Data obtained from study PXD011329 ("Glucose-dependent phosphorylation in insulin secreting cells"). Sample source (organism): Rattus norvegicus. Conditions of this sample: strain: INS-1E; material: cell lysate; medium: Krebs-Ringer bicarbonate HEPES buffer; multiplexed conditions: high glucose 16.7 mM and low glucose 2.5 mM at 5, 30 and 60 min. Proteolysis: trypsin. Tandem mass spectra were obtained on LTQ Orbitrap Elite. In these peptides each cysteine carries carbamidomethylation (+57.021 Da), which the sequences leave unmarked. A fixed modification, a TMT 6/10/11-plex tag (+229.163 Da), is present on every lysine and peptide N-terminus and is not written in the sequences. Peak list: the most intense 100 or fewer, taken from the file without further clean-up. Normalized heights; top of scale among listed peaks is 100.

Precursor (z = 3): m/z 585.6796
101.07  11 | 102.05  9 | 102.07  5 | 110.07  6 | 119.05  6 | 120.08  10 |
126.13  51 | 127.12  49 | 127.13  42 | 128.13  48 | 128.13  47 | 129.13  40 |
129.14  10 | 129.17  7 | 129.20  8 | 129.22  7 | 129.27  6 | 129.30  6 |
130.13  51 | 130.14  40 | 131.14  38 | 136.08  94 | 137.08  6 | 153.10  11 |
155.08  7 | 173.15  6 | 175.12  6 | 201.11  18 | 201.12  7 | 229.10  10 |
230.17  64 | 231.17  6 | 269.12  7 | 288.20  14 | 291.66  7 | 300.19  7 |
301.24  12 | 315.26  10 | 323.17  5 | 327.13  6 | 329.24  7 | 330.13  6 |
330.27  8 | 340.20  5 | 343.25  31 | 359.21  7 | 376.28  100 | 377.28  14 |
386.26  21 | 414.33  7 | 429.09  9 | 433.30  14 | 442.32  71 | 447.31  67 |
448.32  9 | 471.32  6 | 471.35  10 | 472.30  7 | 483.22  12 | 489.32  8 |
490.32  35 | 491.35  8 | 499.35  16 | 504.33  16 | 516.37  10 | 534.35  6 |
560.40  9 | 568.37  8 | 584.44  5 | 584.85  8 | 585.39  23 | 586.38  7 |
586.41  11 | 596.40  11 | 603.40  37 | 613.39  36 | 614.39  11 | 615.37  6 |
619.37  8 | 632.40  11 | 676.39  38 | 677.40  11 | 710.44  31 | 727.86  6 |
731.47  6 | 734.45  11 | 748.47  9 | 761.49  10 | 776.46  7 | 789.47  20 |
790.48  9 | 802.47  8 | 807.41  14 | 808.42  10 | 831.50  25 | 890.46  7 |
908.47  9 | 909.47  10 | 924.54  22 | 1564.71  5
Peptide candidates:
  LVPGNVDPMLNK (confidence 0.99)
Modifications: only the fixed ones
Matched intensity: 53%
Bonds covered: 8 of 11
Source protein: CMP-N-acetylneuraminate-beta-galactosamide-alpha-2,3-sialyltransferase 1 (St3gal1, Q6H8N0)
Position in protein: 123-134
Species: Rattus norvegicus
Observed mass: 1754.017 Da
Order taken from the database: P3-G4, V6-D7, P8-M9
Peak labels: 376.28 -> y1 | 490.32 -> y2 | 603.40 -> y3 | 831.50 -> y5 | 343.25 -> b1 | 442.32 -> b2 | 596.40 -> b4 | 710.44 -> b5 | 924.54 -> b7 | 585.39 -> y3-H2O | 359.21 -> y4-NH3(2+) | 315.26 -> a1 | 414.33 -> a2 | 269.12 -> int. PGN | 483.22 -> int. PGNVD | 230.17 -> tag ion | 126.13 -> tag reporter | 127.12 -> tag reporter | 127.13 -> tag reporter | 128.13 -> tag reporter | 128.13 -> tag reporter | 129.13 -> tag reporter | 129.14 -> tag reporter | 130.13 -> tag reporter | 130.14 -> tag reporter | 131.14 -> tag reporter | 231.17 -> tag ion 13C | 377.28 -> y1 13C